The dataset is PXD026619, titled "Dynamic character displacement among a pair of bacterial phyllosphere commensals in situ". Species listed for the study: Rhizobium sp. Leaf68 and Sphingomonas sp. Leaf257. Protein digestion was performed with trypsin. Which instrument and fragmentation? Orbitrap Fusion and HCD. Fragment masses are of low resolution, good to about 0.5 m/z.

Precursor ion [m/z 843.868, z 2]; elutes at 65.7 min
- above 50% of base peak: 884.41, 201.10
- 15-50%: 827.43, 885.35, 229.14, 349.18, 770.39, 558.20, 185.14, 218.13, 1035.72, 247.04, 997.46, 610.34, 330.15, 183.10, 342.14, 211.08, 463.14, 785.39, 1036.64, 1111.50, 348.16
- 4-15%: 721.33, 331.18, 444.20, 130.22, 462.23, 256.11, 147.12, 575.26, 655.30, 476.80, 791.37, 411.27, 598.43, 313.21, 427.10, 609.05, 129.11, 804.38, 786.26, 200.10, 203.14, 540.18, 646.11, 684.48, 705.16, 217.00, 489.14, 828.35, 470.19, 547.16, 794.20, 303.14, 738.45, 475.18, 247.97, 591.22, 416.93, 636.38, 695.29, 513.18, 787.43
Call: EVMDTNLGGC(cam)FNMAK
Conf.: very high, 99%
Formula: C69H111N19O24S3
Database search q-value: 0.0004
Residues the ladder does not order: E1-V2, M3-D4
Explained peaks:
129.11  y1-H2O
147.12  y1
200.10  y2-H2O
201.10  a2
211.08  b2-H2O
218.13  y2
229.14  b2
342.14  b3-H2O
349.18  y3
463.14  y4
475.18  b4
558.20  b5-H2O
610.34  y5
770.39  y6
785.39  b7-H2O
786.26  b7-H2O 13C
827.43  y7
828.35  y7 13C
884.41  y8
885.35  y8 13C
997.46  y9
1111.50  y10